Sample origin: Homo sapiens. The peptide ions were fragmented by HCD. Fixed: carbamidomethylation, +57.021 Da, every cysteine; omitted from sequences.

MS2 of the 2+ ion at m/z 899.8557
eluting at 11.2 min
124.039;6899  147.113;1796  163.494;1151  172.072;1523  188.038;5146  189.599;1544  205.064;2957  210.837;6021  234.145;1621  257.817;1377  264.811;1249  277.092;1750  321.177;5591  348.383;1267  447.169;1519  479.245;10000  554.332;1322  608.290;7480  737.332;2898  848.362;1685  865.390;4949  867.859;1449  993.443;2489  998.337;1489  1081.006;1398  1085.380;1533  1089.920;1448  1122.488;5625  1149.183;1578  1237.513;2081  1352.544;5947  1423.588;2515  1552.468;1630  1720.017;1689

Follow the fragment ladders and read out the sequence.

The 2+ precursor at m/z 899.8557 corresponds to a neutral mass of 1797.697 Da.

Start at 19.018 (water plus a proton) and follow the y series from the C-terminus:
y1 147.113: +128.095 = K
y2 234.145: +87.032 = S
y3 321.177: +87.032 = S
y5 479.245: +158.068 = a gap, perhaps A + S, or G + T
y6 608.290: +129.045 = E
y7 737.332: +129.042 = E
y8 865.390: +128.058 = Q
y9 993.443: +128.053 = Q
y10 1122.488: +129.045 = E
y11 1237.513: +115.025 = D
y12 1352.544: +115.031 = D
y13 1423.588: +71.044 = A
Delta (MH+ - last y): 375.12 = residues not identified by this step

b ladder (N-terminus first), start = proton (1.007):
b2 205.064: +204.057 = a gap, perhaps G + M(+15.99)
b? 447.169: +242.105 = a gap, perhaps N + Q

b 205.064 plus y 1423.588 differs from the neutral mass plus two protons by 171.06 = a gap, perhaps G + N

So far the sequence reads {204.057}{171.06}ADDEQQEE{158.068}SSK, with masses in place of the unread parts.

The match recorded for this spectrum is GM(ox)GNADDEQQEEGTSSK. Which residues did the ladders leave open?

- GM(ox): calculated 204.057, observed 204.057
- GN: calculated 171.064, observed 171.06
- GT: calculated 158.069, observed 158.068
Whole peptide: calculated 1797.696 Da, measured 1797.697.

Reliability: 99%
Marked peaks: 147.113 -> y1; 172.072 -> internal-GN; 205.064 -> b2; 234.145 -> y2; 321.177 -> y3; 447.169 -> b5; 479.245 -> y5; 608.290 -> y6; 737.332 -> y7; 848.362 -> y8-NH3; 865.390 -> y8; 867.859 -> precursor-CH4SO²⁺; 993.443 -> y9; 1122.488 -> y10; 1237.513 -> y11; 1352.544 -> y12; 1423.588 -> y13